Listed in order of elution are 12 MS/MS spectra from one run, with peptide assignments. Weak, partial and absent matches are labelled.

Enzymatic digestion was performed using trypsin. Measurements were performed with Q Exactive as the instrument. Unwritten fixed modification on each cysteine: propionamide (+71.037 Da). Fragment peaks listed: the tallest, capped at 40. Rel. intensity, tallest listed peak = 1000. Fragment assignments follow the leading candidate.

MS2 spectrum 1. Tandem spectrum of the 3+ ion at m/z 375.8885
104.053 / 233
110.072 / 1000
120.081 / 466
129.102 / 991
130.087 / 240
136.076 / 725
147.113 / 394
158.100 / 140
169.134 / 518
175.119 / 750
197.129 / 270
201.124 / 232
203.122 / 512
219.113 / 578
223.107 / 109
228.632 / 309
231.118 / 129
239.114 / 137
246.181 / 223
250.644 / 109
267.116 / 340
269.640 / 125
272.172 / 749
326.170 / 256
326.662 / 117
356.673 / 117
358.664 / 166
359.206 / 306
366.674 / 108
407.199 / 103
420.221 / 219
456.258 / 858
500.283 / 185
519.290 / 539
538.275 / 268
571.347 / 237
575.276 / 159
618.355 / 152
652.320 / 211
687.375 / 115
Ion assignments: nothing assigned
Putative peptide: unidentified

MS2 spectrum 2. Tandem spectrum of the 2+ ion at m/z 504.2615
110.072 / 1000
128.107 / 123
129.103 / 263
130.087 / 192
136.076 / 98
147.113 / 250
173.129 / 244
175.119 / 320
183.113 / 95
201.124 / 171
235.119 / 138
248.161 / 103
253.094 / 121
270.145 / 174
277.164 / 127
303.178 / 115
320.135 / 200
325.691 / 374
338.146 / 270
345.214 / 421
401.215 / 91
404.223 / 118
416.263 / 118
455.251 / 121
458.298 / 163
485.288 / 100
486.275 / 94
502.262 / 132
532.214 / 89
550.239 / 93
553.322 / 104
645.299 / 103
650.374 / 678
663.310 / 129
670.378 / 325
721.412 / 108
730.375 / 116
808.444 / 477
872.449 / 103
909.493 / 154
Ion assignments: 147.113: y1 +K; 248.161: y2 +T; 345.214: y3 +P; 458.298: y4 +I; 670.378: y6 +PD; 404.223: y7^2 +H; 338.146: b3 +EAH; 663.310: b6 +PDI; 129.103: y1-H2O; 130.087: y1-NH3; 320.135: b3-H2O; 532.214: b5-H2O; 645.299: b6-H2O; 235.119: int(HP); 110.072: Imm-H
Putative peptide: EAHPDIPTK
Match probability: 95%
Close rivals: -
Cleavages seen: 6 of 8
Likely co-fragmented peptide: VTSAPHLGAR, charge 2, m/z 504.78; its peaks: 175.119: y1; 201.124: b2; 303.178: y3; 416.263: y4; 553.322: y5; 650.374: y6; 721.412: y7; 808.444: y8; 909.493: y9

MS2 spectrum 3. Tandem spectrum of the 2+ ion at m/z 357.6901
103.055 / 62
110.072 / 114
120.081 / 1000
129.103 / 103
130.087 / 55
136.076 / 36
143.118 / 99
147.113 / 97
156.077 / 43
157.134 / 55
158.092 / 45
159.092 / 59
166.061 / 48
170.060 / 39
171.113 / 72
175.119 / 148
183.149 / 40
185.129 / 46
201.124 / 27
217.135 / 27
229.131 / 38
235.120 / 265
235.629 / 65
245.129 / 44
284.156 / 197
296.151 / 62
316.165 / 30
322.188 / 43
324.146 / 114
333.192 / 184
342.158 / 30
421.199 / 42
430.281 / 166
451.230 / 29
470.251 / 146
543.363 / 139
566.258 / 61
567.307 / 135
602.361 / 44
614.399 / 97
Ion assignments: nothing assigned
Putative peptide: no confident match

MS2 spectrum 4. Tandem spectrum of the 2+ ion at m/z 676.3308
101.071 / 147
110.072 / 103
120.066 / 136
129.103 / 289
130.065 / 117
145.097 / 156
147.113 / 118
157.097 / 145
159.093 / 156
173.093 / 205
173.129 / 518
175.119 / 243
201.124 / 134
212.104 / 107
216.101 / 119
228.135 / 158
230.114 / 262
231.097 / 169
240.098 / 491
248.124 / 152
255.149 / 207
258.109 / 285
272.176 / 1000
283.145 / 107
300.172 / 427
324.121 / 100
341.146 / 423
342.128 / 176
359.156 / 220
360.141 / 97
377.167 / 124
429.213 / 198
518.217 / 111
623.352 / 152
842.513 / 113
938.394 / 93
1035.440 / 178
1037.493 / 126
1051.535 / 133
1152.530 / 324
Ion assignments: nothing assigned
Putative peptide: no reliable match

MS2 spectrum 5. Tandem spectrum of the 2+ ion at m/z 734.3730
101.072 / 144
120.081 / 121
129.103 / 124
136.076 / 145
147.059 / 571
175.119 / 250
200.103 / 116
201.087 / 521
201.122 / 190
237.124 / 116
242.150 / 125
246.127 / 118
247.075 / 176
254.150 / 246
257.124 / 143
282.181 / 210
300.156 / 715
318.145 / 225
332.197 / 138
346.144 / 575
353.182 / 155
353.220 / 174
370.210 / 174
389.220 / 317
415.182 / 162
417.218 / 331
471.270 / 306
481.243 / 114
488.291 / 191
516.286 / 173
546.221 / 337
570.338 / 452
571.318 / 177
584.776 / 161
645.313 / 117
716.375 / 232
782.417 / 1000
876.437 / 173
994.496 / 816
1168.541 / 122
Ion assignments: 175.119: y1 +R; 471.270: y4 +PQA; 570.338: y5 +V; 782.417: y7 +PD; 994.496: y9 +PD; 1168.541: y10 +C; 584.776: y10^2; 201.122: b2 +IS; 282.181: b3-H2O; 101.072: Imm-Q
Putative peptide: ISVCPDPDVPQAR
Match probability: 90%
Close rivals: -
Cleavages seen: 7 of 12

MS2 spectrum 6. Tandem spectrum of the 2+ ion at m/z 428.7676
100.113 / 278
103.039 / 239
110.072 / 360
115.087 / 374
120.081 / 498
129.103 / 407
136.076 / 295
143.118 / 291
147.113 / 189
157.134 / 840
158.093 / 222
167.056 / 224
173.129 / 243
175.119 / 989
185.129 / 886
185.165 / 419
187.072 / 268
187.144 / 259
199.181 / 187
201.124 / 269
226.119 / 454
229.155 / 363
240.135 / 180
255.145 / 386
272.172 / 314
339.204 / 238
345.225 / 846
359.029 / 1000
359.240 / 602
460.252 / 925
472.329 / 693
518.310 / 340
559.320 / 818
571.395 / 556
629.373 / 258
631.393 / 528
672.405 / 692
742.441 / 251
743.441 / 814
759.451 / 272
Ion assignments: 175.119: y1 +R; 345.225: y3 +GL; 460.252: y4 +D; 559.320: y5 +V; 672.405: y6 +I; 743.441: y7 +A; 185.129: b2 +IA; 158.093: y1-NH3; 157.134: a2
Putative peptide: IAIVDGLR
Match probability: 98%
Close rivals: -
Cleavages seen: 6 of 7

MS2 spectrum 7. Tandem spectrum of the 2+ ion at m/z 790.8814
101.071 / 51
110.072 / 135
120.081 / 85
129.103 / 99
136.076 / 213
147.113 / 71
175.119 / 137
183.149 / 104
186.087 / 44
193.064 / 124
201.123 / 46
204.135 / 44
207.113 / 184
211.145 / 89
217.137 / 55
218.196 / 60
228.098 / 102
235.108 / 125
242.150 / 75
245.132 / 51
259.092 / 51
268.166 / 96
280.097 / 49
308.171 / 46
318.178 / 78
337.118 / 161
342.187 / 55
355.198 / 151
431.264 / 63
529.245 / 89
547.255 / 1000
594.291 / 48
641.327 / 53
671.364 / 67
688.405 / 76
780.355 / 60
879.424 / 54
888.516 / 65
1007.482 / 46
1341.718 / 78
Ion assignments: 147.113: y1 +K; 594.291: y6; 780.355: y8 +AD; 879.424: y9 +V; 1007.482: y10 +Q; 129.103: y1-H2O; 101.071: Imm-Q
Putative peptide: GCTLQQVADASGMTK
Match probability: 85%
Close rivals: anything else 15%
Cleavages seen: 5 of 14

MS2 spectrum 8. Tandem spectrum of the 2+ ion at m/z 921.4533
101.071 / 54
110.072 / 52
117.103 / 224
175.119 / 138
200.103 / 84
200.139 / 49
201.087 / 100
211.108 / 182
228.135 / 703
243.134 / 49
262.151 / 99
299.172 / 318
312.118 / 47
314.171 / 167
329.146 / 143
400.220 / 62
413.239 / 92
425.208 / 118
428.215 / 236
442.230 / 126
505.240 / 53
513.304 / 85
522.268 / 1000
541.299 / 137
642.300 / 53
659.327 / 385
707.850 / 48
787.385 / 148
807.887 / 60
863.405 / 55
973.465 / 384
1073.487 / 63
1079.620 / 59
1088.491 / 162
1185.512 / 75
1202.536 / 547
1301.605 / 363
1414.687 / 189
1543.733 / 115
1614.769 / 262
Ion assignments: nothing assigned
Putative peptide: not identified

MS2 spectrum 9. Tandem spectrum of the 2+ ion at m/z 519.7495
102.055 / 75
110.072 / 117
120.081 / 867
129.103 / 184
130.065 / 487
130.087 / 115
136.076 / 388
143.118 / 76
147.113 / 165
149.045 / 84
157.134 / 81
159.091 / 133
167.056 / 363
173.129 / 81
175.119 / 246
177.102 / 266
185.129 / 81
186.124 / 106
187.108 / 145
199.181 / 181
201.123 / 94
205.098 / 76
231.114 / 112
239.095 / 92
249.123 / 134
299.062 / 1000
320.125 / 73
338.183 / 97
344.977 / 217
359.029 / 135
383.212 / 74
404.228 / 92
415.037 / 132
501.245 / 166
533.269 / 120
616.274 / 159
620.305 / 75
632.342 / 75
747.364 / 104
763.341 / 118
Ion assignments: 147.113: y1 +K; 620.305: y5; 205.098: b2 +GF; 320.125: b3 +D; 129.103: y1-H2O; 130.087: y1-NH3; 501.245: y4-H2O; 177.102: a2; 120.081: Imm-F; 159.091: Imm-W
Putative peptide: GFDVTAWDK
Match probability: 60%
Close rivals: anything else 40%

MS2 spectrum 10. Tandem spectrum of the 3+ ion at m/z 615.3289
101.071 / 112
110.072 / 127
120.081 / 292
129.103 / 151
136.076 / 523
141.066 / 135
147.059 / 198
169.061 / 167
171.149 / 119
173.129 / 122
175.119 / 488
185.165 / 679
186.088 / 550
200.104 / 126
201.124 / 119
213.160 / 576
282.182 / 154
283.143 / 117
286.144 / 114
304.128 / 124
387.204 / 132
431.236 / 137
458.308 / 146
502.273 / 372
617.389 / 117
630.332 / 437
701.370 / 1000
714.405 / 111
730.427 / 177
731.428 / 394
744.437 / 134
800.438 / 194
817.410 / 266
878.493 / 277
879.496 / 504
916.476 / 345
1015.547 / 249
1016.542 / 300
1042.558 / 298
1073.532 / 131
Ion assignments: 175.119: y1 +R; 431.236: y3 +QQ; 502.273: y4 +A; 630.332: y5 +Q; 701.370: y6 +A; 800.438: y7 +V; 1073.532: y10 +GDT; 213.160: b2 +VL; 387.204: b3 +C; 185.165: a2; 101.071: Imm-Q
Putative peptide: VLCVTALGDTVAQAQQR
Match probability: 75%
Close rivals: VLCVTALGESVAQAQQR 20%

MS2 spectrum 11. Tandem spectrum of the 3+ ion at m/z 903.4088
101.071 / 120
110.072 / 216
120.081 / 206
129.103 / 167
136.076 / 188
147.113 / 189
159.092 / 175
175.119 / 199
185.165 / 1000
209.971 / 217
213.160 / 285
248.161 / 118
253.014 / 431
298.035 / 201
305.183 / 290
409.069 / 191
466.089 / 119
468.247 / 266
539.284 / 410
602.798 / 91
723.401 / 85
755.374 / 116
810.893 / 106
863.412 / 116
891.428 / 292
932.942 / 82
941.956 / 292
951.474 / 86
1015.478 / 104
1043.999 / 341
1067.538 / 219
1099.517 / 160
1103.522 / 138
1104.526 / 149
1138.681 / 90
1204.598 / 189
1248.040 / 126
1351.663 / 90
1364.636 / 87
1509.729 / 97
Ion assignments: nothing assigned
Putative peptide: no confident match

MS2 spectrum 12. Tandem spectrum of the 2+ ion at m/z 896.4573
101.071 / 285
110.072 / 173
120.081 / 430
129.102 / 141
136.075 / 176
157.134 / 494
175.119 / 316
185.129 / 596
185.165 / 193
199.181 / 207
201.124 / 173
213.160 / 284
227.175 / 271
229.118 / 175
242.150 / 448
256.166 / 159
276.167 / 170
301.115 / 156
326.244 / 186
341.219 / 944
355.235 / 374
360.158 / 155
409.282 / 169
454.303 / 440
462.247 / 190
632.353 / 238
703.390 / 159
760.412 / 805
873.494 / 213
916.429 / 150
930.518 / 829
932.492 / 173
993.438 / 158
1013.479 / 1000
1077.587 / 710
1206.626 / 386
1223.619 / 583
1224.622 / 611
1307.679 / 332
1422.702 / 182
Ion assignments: nothing assigned
Putative peptide: none found